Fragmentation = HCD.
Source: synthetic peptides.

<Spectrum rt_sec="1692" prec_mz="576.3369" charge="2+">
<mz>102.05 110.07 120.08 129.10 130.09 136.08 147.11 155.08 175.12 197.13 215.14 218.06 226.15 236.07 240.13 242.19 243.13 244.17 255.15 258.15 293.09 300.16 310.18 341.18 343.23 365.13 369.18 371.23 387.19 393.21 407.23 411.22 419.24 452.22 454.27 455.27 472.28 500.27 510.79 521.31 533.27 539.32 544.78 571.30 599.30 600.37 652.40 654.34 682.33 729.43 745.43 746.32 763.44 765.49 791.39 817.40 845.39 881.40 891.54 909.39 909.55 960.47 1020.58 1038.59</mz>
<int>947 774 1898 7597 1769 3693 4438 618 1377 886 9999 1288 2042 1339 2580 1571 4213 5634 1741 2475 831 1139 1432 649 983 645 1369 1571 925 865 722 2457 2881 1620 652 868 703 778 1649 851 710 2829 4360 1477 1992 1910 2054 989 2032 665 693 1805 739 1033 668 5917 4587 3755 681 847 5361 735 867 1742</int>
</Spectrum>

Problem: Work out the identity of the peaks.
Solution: 102.05 imm E | 129.10 y1-H2O | 130.09 y1-NH3 | 136.08 imm Y | 147.11 y1 | 215.14 a2 | 240.13 int GSL-H2O | 242.19 int LK | 243.13 b2 | 258.15 int GSL | 300.16 b3 | 310.18 y2 | 343.23 int LKT | 369.18 b4-H2O | 371.23 b7 2+ | 387.19 b4 | 393.21 y3-H2O | 411.22 y3 | 455.27 y8 2+ | 472.28 a5 | 500.27 b5 | 510.79 y9-H2O 2+ | 521.31 y4-H2O | 539.32 y4 | 652.40 y5 | 765.49 y6 | 891.54 y8-H2O | 909.55 y8 | 1020.58 y9-H2O | 1038.59 y9

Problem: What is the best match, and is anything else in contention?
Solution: LEGSLLKTYK
Conf.: confident

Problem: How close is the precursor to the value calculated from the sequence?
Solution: Expected m/z 576.3372; deviation -0.5 ppm.

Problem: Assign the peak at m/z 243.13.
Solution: The ion b2 gives the peak at m/z 243.13; it corresponds to the first 2 residues (LE), charge 1+.

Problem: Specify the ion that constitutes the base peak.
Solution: m/z 215.14: a2, the first 2 residues (LE), charge 1+, minus CO.

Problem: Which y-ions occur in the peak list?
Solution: y1, y2, y3, y4, y5, y6, y8 and y9.